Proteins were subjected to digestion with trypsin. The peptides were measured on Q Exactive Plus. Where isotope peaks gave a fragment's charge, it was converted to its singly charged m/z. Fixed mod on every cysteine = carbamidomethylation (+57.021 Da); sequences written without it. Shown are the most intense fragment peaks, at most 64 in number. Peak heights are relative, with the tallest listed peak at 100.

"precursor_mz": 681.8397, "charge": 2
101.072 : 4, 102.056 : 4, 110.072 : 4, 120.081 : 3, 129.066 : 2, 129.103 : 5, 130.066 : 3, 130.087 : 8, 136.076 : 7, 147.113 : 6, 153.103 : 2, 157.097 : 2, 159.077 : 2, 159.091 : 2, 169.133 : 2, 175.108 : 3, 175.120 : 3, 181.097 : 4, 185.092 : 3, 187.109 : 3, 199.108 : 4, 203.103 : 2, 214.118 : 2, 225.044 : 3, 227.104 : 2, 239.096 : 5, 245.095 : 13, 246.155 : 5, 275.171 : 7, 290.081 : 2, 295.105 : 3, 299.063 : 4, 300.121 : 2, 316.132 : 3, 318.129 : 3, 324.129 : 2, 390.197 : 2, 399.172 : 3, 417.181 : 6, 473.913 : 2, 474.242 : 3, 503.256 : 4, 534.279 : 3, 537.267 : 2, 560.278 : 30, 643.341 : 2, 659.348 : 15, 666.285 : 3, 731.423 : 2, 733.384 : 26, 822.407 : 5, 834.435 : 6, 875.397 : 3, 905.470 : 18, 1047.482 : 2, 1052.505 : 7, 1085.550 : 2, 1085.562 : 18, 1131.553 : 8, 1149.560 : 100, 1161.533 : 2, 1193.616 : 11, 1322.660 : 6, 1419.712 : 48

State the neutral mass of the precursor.
From (m/z − 1.00728) × 2 we get 1361.665 Da.

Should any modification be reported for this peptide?
Yes. Reportable: oxidation on M5.

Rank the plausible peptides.
GGVPM[+15.9949]ATPVFDGAK - 99%

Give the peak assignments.
1149.56 [y11+], 733.38 [y7+], 1085.56 [y11-CH4SO+], 905.47 [y9+], 245.10 [internal PM[+15.9949]], 130.09 [y1-NH3+], 1131.55 [y11-H2O+], 275.17 [y3+], 1052.51 [y10+], 147.11 [y1+], 834.44 [y8+], 417.18 [internal PM[+15.9949]AT], 129.10 [y1-H2O+], 199.11 [internal TP], 181.10 [internal TP-H2O], 101.07 [internal GA-CO], 316.13 [internal PM[+15.9949]A], 120.08 [imm F], 390.20 [y4+], 537.27 [y5+], 214.12 [b3+], 157.10 [internal GV], 129.07 [internal GA]